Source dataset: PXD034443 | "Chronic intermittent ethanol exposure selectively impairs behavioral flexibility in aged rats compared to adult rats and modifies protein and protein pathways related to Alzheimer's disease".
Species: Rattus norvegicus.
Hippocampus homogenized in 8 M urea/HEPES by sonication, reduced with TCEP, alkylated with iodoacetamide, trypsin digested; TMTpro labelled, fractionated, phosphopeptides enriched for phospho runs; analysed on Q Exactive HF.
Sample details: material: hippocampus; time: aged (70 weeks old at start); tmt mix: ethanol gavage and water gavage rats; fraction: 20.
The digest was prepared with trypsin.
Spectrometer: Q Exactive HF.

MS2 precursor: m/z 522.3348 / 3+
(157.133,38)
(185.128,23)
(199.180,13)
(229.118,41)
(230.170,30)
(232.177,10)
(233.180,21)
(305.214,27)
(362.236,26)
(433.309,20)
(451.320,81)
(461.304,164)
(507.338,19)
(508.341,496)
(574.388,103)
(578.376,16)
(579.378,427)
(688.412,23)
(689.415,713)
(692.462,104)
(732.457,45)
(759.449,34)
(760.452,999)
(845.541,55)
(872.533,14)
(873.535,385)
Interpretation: (tmtpro)-GVLDALLAGK(tmtpro)
Conf.: 99%
Modified residues: a TMTpro tag on the N-terminus and a TMTpro tag on K10
Elemental formula: C59[13C]14H127N13[15N]4O19
Monoisotopic mass: 1563.9845 Da
Mass error: -1.2 ppm
Share of listed intensity explained: 95%
Organism: Rattus norvegicus
Neutral mass: 1563.983 Da
Ion assignments: 760.452 b5+ | 689.415 b4+ | 508.341 y2+ | 579.378 y3+ | 873.535 b6+ | 461.304 b2+ | 692.462 y4+ | 574.388 b3+ | 451.320 y1+ | 845.541 a6+ | 732.457 a5+ | 229.118 internal LD | 157.133 internal AL-CO | 305.214 tag ion | 362.236 b1+ | 185.128 internal AL | 433.309 a2+